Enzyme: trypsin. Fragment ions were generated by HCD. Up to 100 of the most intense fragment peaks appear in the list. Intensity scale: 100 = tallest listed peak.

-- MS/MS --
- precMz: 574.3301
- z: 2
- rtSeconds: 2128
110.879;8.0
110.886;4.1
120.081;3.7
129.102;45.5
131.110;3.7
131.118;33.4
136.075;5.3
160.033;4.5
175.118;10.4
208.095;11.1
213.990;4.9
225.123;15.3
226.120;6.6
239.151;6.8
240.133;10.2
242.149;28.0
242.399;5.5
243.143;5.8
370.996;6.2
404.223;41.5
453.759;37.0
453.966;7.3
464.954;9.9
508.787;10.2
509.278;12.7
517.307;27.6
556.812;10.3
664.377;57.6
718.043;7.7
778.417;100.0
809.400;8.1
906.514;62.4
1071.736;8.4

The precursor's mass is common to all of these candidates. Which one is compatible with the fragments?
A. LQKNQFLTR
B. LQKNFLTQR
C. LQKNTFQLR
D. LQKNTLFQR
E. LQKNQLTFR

B, i.e. LQKNFLTQR. How many b and y ions does each candidate match? 6 for A, 8 for B, 6 for C, 6 for D and 6 for E.

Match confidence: 99%
Peak identities:
mz,ion
120.081,imm F
175.118,y1
225.123,b2-NH3
242.149,b2
243.143,int. KN
404.223,y3
453.759,y7++
508.787,y8-H2O++
509.278,y8-NH3++
517.307,y4
664.377,y5
778.417,y6
906.514,y7